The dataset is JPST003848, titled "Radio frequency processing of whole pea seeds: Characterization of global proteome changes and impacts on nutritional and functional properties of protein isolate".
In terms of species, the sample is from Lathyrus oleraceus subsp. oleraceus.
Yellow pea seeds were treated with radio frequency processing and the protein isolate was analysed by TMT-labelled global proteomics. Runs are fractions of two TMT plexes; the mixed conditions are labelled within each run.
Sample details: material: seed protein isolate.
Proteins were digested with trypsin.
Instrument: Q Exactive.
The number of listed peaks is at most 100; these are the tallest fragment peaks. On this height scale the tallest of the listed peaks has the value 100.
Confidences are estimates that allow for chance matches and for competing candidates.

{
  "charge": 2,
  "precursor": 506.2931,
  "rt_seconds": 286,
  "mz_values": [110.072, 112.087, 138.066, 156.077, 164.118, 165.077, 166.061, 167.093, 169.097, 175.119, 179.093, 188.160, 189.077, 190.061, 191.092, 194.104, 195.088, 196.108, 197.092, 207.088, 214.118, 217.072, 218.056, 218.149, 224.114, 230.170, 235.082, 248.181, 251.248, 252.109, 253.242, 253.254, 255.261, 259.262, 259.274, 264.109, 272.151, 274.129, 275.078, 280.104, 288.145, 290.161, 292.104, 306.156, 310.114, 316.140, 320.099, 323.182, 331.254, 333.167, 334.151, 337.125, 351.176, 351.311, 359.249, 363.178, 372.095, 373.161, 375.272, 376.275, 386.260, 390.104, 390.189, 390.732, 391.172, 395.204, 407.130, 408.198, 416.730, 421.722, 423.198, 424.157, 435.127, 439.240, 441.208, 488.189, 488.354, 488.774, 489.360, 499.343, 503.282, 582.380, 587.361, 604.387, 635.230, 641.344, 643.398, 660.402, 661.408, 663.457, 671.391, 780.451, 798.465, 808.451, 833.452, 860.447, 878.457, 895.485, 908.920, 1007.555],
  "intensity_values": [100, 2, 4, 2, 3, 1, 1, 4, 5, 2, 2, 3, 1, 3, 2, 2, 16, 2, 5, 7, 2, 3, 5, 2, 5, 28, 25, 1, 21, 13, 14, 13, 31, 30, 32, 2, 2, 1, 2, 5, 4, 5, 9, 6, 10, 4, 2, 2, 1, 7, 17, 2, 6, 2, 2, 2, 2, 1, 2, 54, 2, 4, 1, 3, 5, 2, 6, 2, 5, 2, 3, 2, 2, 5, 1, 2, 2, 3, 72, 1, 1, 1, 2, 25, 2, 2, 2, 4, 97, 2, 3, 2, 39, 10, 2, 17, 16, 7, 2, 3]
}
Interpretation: VNHGDLK[TMT6plex] - 95%
Elemental formula: C41[13C]4H75N12[15N]O13
Monoisotopic mass: 1010.5712 Da
Precursor error: +0.5 ppm
Bond coverage: 5 of 6
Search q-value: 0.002
Protein's organism: Pisum sativum
Observed mass: 1010.572 Da
Order taken from the database: V1-N2
Marked peaks: 110.072 -> immonium H | 661.408 -> y4+ | 489.360 -> y2+ | 376.275 -> y1+ | 798.465 -> y5+ | 230.170 -> intact tag | 604.387 -> y3+ | 334.151 -> b3-NH3+ | 195.088 -> int. HG | 252.109 -> int. NH | 310.114 -> int. HGD | 333.167 -> b3-H2O+ | 895.485 -> y6-NH3+ | 351.176 -> b3+ | 224.114 -> int. NH-CO | 197.092 -> b2-NH3+ | 391.172 -> b4-NH3+ | 167.093 -> int. HG-CO | 390.732 -> y5-H2O++ | 423.198 -> int. HGDL | 643.398 -> y4-H2O+ | 214.118 -> b2+ | 196.108 -> b2-H2O+ | 323.182 -> a3+ | 780.451 -> y5-H2O+ | 424.157 -> int. NHGD | 359.249 -> y1-NH3+ | 587.361 -> y3-NH3+ | 408.198 -> b4+ | 390.189 -> b4-H2O+